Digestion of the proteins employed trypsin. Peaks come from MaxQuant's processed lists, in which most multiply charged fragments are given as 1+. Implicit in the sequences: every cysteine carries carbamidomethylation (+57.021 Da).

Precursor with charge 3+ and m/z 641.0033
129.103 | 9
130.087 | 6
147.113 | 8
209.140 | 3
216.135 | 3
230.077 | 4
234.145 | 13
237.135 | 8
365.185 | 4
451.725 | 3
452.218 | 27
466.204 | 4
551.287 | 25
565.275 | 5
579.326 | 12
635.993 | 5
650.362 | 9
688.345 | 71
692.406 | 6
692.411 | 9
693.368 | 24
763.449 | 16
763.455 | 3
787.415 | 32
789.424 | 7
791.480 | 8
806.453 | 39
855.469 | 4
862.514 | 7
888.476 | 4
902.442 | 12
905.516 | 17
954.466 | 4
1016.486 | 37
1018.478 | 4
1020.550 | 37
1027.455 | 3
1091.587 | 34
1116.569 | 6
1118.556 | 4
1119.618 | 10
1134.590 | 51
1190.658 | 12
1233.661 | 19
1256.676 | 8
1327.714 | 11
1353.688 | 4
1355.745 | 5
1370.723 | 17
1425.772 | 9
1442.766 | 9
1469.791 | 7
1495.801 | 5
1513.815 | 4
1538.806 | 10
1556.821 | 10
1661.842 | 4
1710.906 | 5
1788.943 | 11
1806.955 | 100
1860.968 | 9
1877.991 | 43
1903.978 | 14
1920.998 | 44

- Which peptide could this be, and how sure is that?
  #1 [Carbamyl]-APIRPDLVNDVHVSMSK (confidence 85%)

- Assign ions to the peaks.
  {"y1-H2O": 129.103, "y1-NH3": 130.087, "y1": 147.113, "int(VH-CO)": 209.140, "y2-H2O": 216.135, "int(ND)": 230.077, "y2": 234.145, "int(VH)": 237.135, "y3": 365.185, "y8^2+": 451.725, "y4": 452.218, "int(NDVH)": 466.204, "y5": 551.287, "int(PIRPD)": 579.326, "y6": 688.345, "int(PIRPDL)": 692.411, "b6": 693.368, "y7": 787.415, "b7-NH3": 789.424, "b7": 806.453, "y8": 902.442, "b8": 905.516, "y9": 1016.486, "b10": 1134.590, "b11": 1233.661, "b12-NH3": 1353.688, "b12": 1370.723, "b13": 1469.791, "b14-H2O": 1538.806, "b14": 1556.821, "y16-H2O": 1788.943, "y16": 1806.955, "parent": 1920.998}

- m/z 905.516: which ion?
  Ion b8 is the peak at m/z 905.516: the first 8 residues (APIRPDLV), charge 1+.

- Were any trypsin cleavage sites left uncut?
  No site was missed.

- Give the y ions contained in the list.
  y1, y2, y3, y4, y5, y6, y7, y8, y9 and y16.

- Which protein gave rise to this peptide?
  LOW QUALITY PROTEIN: 60S ribosomal protein L4 (LOC118281114, A0A9R0F2P5, Spodoptera frugiperda), residues 33 to 49 (other genes whose proteins hold it: 2).